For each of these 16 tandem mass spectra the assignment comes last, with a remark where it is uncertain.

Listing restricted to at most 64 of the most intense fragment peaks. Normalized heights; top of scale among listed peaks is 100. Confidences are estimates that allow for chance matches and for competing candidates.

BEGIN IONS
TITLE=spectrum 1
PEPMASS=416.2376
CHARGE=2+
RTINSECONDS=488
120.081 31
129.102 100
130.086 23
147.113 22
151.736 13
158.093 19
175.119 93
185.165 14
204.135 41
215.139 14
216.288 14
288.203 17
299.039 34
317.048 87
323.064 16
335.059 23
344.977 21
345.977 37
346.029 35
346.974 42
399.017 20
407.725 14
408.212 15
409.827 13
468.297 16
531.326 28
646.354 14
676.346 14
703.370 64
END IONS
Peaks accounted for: 175.12 is y1+ | 288.20 is y2+ | 531.33 is y5+ | 646.35 is y6+ | 703.37 is y7+ | 158.09 is y1-NH3+ | 407.73 is parent-NH3++
Top hit: KGDSVGLR
Chance of being right: 95%
PTMs: none | Chemical formula: C34H62N12O12 | Calculated mass: 830.4610 Da | Precursor neutral mass: 830.461 Da

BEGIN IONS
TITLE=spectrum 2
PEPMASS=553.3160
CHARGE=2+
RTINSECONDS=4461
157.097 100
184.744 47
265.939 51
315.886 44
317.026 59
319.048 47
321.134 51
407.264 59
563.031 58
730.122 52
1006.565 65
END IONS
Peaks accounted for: 407.26 is y3+ | 1006.57 is y10+ | 157.10 is b2+
Top hit: VGASEAALFLK
Chance of being right: 50%
Precursor neutral mass: 1104.617 Da

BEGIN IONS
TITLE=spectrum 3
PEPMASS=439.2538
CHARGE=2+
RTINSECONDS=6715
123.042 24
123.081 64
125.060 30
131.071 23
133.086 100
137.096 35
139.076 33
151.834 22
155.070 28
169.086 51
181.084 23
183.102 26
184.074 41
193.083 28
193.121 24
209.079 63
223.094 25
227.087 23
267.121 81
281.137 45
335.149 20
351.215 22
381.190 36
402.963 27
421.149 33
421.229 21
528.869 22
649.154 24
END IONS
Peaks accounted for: none made
Top hit: no peptide assigned
Precursor neutral mass: 876.493 Da

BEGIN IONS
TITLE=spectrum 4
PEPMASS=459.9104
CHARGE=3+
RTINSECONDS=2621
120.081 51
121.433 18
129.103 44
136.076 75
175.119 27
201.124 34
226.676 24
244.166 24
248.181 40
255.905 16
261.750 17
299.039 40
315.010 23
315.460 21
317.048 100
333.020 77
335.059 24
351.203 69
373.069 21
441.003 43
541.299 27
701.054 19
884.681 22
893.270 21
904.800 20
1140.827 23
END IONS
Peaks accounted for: none made
Top hit: no peptide assigned
Precursor neutral mass: 1376.709 Da

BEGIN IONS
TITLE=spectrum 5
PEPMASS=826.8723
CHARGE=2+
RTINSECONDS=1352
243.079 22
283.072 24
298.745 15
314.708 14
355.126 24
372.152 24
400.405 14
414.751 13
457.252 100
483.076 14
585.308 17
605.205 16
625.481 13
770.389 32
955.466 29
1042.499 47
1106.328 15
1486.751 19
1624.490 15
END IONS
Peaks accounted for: none made
Top hit: unknown
Precursor neutral mass: 1651.730 Da

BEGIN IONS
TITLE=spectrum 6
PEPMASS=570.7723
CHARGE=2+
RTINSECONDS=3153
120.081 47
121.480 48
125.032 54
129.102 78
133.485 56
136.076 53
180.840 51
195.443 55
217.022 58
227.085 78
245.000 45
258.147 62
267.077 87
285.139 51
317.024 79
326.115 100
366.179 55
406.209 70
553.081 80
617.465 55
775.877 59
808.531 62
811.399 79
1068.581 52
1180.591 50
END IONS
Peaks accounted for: none made
Top hit: unassigned
Precursor neutral mass: 1139.530 Da

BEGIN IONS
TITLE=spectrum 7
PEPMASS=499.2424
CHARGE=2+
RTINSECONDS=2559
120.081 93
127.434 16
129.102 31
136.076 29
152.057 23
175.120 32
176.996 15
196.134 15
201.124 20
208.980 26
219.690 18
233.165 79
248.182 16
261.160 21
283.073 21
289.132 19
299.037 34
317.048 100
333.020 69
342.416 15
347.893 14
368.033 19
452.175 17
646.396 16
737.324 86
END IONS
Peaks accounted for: none made
Top hit: unknown
Precursor neutral mass: 996.470 Da

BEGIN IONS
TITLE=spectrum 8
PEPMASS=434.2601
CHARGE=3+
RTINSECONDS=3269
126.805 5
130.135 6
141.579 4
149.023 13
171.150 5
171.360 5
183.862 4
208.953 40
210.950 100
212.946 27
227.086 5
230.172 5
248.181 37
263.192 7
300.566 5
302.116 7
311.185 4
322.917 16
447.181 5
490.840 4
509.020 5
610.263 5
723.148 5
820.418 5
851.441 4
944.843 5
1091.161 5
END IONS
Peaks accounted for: none made
Top hit: unknown
Precursor neutral mass: 1299.758 Da

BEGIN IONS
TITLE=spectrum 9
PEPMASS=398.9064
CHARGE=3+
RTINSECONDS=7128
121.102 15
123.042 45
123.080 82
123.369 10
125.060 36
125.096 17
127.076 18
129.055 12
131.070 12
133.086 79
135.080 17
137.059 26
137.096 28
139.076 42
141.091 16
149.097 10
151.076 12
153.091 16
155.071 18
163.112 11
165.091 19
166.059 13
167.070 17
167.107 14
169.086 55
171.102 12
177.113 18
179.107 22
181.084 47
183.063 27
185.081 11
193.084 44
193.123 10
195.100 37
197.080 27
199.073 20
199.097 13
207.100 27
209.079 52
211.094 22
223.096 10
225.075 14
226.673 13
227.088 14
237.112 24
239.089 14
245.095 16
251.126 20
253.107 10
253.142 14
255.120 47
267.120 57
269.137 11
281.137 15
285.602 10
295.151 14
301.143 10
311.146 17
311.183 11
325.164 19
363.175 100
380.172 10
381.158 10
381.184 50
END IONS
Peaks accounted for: none made
Top hit: unknown
Precursor neutral mass: 1193.697 Da

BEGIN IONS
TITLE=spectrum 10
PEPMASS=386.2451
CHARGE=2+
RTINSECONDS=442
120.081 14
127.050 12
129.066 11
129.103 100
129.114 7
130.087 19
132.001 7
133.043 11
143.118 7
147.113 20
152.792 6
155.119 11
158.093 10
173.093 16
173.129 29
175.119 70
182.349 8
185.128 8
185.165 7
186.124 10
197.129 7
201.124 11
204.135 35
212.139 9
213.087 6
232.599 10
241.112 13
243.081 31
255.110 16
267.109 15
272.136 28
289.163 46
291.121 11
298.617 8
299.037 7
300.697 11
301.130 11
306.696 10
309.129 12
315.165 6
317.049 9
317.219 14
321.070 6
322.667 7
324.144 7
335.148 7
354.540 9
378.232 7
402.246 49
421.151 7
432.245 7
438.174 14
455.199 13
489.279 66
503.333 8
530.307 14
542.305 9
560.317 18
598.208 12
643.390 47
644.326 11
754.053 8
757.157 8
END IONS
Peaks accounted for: none made
Top hit: none found
Precursor neutral mass: 770.476 Da

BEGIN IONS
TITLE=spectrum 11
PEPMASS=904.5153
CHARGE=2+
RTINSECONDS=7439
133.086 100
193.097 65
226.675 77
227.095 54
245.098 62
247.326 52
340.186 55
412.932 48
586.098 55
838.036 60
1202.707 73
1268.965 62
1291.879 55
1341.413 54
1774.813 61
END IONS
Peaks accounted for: 1202.71 is y10+
Top hit: TIDIYMLLNTEILKK
Chance of being right: 45%
Precursor neutral mass: 1807.016 Da

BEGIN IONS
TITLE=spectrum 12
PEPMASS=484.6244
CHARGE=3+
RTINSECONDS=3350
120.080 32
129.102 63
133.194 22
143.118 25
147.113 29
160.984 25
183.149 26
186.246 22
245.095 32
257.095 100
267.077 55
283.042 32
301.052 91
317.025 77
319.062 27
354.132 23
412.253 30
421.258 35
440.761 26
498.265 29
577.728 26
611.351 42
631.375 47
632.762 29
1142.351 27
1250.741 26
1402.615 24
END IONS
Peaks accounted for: 147.11 is y1+ | 631.38 is y6+ | 421.26 is y8++ | 498.27 is b5+ | 611.35 is b6+ | 129.10 is y1-H2O+ | 412.25 is y8-H2O++
Top hit: KNPASLPLTQAALK
Chance of being right: 90%
PTMs: none | Chemical formula: C65H114N18O19 | Calculated mass: 1450.8508 Da | Source protein: Treacle protein (TCOF1, Q13428) | Precursor neutral mass: 1450.851 Da

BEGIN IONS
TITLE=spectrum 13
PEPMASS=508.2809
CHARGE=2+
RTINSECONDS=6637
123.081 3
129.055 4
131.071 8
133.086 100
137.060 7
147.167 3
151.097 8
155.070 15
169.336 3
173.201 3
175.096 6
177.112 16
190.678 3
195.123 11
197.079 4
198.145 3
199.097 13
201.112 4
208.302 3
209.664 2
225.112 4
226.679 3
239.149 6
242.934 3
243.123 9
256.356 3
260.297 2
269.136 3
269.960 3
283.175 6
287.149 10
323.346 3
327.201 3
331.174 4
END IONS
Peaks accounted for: none made
Top hit: unassigned
Precursor neutral mass: 1014.547 Da

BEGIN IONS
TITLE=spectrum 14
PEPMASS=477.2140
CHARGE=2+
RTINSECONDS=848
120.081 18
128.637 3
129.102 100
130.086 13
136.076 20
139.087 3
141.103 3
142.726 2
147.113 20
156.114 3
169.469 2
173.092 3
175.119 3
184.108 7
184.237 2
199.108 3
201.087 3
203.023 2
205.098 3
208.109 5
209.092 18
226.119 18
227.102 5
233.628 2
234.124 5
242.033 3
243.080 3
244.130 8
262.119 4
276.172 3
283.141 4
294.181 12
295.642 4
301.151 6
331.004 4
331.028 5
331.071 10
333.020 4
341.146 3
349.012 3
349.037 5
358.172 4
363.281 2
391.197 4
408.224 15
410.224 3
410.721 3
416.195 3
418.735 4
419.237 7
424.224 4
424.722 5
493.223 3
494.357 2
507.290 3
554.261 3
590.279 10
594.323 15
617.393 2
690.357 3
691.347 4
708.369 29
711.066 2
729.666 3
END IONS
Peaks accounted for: none made
Top hit: unassigned
Precursor neutral mass: 952.413 Da

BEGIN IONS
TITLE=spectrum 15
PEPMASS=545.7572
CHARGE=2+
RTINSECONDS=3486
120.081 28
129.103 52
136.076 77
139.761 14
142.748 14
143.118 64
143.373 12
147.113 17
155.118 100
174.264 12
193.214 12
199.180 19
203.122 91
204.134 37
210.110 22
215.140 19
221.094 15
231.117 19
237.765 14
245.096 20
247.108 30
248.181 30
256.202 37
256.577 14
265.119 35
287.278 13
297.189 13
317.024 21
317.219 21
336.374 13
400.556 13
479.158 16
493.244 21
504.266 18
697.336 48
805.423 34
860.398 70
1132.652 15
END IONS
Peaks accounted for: 147.11 is y1+ | 493.24 is y4+ | 697.34 is y6+ | 860.40 is y7+ | 231.12 is b2+ | 129.10 is y1-H2O+ | 203.12 is a2+ | 120.08 is imm. F | 136.08 is imm. Y
Top hit: VMYGFC[Carbamidomethyl]SVK
Chance of being right: 80%
Precursor neutral mass: 1089.500 Da

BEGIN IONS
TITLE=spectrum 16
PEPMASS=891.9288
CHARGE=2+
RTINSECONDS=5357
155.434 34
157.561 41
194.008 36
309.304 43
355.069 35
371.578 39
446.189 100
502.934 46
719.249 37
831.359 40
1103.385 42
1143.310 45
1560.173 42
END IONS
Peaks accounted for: none made
Top hit: not identified
Precursor neutral mass: 1781.843 Da

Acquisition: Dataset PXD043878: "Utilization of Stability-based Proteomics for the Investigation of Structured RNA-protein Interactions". The sample was prepared from Homo sapiens. LNCaP nuclear lysates treated with RNA ligands; SPROX, TPP or triple helix pulldown; iFASP digestion, TMT 16-plex labelling, offline C18 cleanup; LC-MS/MS on Orbitrap Exploris 480. Experimental condition: strain: LNCaP; material: nuclear lysate. For digestion, trypsin was used. Instrument and fragmentation method: Orbitrap Exploris 480, HCD.